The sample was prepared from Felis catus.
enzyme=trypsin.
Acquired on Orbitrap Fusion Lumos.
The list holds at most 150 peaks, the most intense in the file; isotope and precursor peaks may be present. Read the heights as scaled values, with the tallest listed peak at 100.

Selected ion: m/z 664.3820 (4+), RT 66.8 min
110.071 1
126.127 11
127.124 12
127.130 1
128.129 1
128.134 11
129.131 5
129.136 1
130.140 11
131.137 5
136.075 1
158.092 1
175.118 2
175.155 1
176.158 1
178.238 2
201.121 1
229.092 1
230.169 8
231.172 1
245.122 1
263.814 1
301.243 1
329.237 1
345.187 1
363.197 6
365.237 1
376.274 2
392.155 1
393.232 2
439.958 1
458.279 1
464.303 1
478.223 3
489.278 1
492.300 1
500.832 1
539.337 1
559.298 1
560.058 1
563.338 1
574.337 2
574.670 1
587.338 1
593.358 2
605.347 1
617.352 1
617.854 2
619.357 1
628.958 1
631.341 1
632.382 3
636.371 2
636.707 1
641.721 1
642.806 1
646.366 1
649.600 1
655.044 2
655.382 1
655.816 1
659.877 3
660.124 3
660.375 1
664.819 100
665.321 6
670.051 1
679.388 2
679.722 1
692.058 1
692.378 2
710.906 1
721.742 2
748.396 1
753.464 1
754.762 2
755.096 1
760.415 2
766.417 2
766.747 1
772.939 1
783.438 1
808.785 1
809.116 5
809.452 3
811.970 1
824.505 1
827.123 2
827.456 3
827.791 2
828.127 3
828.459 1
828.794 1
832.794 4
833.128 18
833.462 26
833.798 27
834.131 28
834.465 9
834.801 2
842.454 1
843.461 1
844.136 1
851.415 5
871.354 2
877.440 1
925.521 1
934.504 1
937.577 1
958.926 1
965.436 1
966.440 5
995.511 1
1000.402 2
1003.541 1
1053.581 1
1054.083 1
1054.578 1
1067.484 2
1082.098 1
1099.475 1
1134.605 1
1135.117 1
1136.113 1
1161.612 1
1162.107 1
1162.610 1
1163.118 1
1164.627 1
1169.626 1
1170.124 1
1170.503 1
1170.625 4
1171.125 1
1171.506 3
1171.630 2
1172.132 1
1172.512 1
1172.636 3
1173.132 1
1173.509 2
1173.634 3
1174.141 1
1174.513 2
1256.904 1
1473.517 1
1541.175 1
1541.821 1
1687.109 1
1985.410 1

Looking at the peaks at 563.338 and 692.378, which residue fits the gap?
Taking the difference yields 129.040, in agreement with glutamate (E), residue mass 129.043.

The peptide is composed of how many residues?
Residue count: 14.

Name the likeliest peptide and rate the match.
[TMT6plex]-YVAEIEK[TMT6plex]EK[TMT6plex]EENEK[TMT6plex] (0.99)

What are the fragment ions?
127.124 = reporter ion; 128.134 = reporter ion; 130.140 = reporter ion; 126.127 = reporter ion; 230.169 = intact tag; 129.131 = reporter ion; 131.137 = reporter ion; 659.877 = precursor-H2O++++; 660.124 = precursor-NH3++++; 754.762 = y_13+++; 636.371 = b_10+++; 574.337 = y_8+++; 655.044 = y_10+++; 760.415 = b_13+++; 617.854 = y_6++; 393.232 = b_1; 692.378 = b_4; 593.358 = b_9+++; 376.274 = y_1; 679.388 = b_11+++; 721.742 = y_12+++; 619.357 = y_3; 660.375 = precursor-NH3++++ isotope; 934.504 = b_6; 755.096 = y_13+++ isotope; 492.300 = b_2; 679.722 = b_11+++ isotope; 710.906 = b_8++; 129.136 = reporter ion; 127.130 = reporter ion; 636.707 = b_10+++ isotope; 1082.098 = y_12++; 877.440 = y_5; 563.338 = b_3; 128.129 = reporter ion; 748.396 = y_4; 655.382 = y_10+++ isotope; 365.237 = a_1; 925.521 = y_9++; 136.075 = immonium Y; 617.352 = y_9+++; 464.303 = a_2; 231.172 = intact tag isotope; 574.670 = y_8+++ isotope
Probable co-eluting peptide: [TMT6plex]-VEFMDDTSR, charge 2, m/z 664.82; its peaks: 175.118 = y_1; 363.197 = y_3; 458.279 = b_2; 478.223 = y_4; 605.347 = b_3; 851.415 = b_5; 871.354 = y_7; 966.440 = b_6; 1000.402 = y_8; 1067.484 = b_7